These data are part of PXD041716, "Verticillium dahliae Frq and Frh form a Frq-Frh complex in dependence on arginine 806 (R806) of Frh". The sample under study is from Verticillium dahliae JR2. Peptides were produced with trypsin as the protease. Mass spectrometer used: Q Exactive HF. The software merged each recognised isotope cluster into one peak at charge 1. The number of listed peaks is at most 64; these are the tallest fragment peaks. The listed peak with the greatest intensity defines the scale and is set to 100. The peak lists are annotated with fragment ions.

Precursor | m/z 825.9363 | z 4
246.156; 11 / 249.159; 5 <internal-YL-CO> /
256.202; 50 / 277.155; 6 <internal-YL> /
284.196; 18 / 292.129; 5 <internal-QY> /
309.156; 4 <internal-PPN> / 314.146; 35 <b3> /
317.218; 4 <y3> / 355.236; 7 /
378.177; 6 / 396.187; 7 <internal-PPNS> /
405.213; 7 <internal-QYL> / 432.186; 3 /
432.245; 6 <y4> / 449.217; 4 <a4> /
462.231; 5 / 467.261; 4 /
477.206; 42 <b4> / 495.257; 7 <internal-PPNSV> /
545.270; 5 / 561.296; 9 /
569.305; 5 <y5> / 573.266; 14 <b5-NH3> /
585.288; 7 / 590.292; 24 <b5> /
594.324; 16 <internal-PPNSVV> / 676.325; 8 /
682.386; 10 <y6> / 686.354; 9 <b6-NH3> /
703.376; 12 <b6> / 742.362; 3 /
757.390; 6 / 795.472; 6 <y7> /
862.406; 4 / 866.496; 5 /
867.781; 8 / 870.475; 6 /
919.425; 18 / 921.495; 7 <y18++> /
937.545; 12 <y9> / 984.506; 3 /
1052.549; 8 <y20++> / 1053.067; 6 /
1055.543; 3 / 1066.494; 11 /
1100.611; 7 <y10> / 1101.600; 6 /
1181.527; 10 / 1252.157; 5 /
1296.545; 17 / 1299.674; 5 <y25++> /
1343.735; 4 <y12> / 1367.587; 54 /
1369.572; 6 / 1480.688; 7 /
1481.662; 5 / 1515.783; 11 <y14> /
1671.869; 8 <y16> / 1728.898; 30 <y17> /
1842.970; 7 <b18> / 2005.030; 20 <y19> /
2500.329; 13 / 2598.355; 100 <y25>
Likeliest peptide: [Carbamidomethyl]-GAQYLLPPNSVVYLGGVGDDKYAAILHDAVK - 65%; or something else - 35%